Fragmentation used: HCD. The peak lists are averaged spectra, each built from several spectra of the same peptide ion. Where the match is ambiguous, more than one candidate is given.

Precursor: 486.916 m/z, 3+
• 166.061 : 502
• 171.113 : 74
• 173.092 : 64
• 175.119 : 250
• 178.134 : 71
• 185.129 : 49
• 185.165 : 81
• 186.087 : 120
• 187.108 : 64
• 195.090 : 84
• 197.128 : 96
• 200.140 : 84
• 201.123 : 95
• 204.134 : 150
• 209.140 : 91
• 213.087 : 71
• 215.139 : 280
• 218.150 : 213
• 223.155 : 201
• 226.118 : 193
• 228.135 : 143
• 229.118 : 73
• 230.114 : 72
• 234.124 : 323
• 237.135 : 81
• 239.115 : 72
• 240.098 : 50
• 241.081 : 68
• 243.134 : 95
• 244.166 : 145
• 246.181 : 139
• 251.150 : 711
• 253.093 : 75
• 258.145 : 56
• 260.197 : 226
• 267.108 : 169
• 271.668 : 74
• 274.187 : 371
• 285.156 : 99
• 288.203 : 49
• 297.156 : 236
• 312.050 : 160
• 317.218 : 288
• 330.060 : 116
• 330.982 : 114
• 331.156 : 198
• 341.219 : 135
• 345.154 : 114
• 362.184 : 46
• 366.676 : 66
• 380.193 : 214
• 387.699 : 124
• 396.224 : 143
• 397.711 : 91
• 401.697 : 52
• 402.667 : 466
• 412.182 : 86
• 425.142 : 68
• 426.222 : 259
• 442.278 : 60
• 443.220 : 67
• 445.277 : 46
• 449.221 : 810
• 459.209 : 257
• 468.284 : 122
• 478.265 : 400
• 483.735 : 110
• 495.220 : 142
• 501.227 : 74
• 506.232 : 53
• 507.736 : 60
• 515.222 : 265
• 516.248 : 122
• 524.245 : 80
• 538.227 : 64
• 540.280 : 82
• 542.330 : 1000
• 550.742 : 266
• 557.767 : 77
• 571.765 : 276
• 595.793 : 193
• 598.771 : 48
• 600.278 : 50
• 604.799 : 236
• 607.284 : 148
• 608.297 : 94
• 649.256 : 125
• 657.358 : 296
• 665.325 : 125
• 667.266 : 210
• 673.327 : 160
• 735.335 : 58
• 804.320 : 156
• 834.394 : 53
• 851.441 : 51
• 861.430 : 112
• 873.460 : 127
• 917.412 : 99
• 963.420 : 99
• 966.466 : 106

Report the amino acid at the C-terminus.
The residue is lysine (K).

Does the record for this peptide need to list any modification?
No, nothing to report.

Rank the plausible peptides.
IHEIDGHDPQAVK
Certainty: 0.99

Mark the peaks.
223.16 = a2, 246.18 = y2, 251.15 = b2, 271.67 = y5^2, 297.16 = PQA internal, 317.22 = y3, 362.18 = b3-H2O, 380.19 = b3, 396.22 = PQAV internal, 397.71 = y7^2, 401.70 = b7^2, 412.18 = DPQA internal, 425.14 = DGHD internal, 426.22 = y8^2, 445.28 = y4, 449.22 = y12^3, 459.21 = b8^2, 483.74 = y9^2, 495.22 = HEID internal, 507.74 = b9^2, 540.28 = y10^2, 542.33 = y5, 571.77 = b10^2, 595.79 = y11-H2O^2, 598.77 = b11-NH3^2, 604.80 = y11^2, 607.28 = b11^2, 657.36 = y6, 665.33 = b6, 673.33 = y12^2, 851.44 = y8, 917.41 = b8, 966.47 = y9